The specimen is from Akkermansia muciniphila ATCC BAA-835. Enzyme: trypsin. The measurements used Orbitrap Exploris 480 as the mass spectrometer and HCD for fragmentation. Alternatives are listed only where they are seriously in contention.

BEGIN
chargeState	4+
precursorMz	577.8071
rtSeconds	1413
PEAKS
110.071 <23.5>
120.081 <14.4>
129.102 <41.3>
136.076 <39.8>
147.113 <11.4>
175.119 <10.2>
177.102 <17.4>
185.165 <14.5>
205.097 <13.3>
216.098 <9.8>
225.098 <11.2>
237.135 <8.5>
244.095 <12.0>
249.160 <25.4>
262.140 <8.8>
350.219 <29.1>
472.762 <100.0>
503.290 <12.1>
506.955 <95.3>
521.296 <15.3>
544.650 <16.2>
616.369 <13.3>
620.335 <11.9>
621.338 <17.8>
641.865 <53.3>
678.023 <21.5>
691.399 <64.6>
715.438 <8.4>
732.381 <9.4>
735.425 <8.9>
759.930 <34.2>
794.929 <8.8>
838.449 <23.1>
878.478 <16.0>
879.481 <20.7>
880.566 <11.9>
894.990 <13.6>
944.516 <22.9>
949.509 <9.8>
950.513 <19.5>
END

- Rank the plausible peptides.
  IYNELSSQKTGEDKVIAAVDK 99%

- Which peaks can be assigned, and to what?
  * 129.102 = y1-H2O
* 136.076 = Imm-Y
* 147.113 = y1
* 249.160 = a2
* 262.140 = y2
* 503.290 = y5
* 616.369 = y6
* 678.023 = y19³⁺
* 715.438 = y7
* 732.381 = y20³⁺
* 794.929 = y15²⁺
* 838.449 = y16²⁺
* 894.990 = y17²⁺
* 950.513 = y18-H2O²⁺

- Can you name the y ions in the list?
  y1, y2, y5, y6, y7, y15, y16, y17, y19 and y20.

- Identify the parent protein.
  Uncharacterized protein (Amuc_0126, B2ULS6), residues 717 to 737.